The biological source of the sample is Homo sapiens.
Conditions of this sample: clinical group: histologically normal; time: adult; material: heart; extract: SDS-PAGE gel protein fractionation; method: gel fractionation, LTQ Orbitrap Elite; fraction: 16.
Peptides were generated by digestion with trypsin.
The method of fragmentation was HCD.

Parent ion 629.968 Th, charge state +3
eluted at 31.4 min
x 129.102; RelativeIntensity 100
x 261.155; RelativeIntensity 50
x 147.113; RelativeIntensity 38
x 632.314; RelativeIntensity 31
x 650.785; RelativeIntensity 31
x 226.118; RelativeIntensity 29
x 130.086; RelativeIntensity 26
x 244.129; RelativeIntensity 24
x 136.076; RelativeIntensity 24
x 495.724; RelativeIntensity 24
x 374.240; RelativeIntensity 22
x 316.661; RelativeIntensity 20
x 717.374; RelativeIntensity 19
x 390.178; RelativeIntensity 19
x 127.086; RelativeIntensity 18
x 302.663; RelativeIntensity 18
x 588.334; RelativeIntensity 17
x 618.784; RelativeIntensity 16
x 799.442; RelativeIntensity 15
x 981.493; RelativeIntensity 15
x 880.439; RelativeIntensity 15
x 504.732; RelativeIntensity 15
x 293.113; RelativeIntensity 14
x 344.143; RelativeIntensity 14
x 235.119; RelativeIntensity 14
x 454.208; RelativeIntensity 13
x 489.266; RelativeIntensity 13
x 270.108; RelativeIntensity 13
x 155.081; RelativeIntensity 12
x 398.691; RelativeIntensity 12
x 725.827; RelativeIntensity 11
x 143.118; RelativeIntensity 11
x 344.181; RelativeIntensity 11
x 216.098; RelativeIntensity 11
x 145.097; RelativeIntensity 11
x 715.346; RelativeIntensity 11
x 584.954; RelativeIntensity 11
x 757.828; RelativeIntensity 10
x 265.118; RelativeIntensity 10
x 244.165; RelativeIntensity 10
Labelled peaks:
- 147.113: y1+ +K
- 261.155: y2+ +N
- 374.240: y3+ +L
- 489.266: y4+ +D
- 588.334: y5+ +V
- 717.374: y6+ +E
- 880.439: y7+ +Y
- 981.493: y8+ +T
- 390.178: b7++
- 454.208: b8++ +Q
- 504.732: b9++ +T
- 650.785: b11++ +YE
- 757.828: b13++ +VD
- 129.102: y1-H2O+
- 130.086: y1-NH3+
- 244.129: y2-NH3+
- 495.724: b9-H2O++
- 235.119: PH internal
- 265.118: TY internal
- 293.113: YE internal
- 344.143: EVD internal
- 136.076: Y immonium
Best match: [+42.0106]-AGDKPHMQTYEVDLNK
Assignment confidence: 0.99
Calculated monoisotopic mass: 1886.8833 Da
Matched intensity: 66%
Bond coverage: 9 of 15
Residues the ladder does not order: A1-M7